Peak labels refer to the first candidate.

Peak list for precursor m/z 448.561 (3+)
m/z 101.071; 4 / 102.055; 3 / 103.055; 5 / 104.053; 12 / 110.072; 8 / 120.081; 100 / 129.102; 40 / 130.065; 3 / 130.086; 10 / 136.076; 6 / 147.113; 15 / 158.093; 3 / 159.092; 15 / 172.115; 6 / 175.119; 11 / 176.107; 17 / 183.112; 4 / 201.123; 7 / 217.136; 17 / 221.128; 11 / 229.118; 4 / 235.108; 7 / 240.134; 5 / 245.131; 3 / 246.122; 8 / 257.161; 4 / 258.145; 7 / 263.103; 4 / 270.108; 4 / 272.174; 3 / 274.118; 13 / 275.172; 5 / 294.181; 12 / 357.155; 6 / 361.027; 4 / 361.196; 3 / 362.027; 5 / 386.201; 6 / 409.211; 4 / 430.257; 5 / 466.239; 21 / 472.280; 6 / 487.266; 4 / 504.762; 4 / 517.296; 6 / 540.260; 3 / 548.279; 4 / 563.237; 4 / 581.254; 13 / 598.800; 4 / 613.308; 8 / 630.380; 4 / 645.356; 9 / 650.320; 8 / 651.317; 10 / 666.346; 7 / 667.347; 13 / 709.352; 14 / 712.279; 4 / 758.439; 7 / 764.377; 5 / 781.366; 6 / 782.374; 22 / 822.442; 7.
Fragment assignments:
147.113: y1
466.239: y4
581.254: y5
709.352: y6
822.442: y7
504.762: y8^2
548.279: y9^2
598.800: y10^2
129.102: y1-H2O
130.086: y1-NH3
201.123: y2-NH3
645.356: y6-CH4SO
758.439: y7-CH4SO
221.128: a2
104.053: imm. M
120.081: imm. F
159.092: imm. W
Match: FTSWIKDTM(ox)AK (0.99)
Modifications: oxidation on M9; Molecular formula: C61H94N14O18S; Intensity explained: 48%; Bond coverage: 8 of 10; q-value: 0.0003; Precursor neutral mass: 1342.661 Da

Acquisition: Protease used: trypsin. MS used: Q Exactive Plus.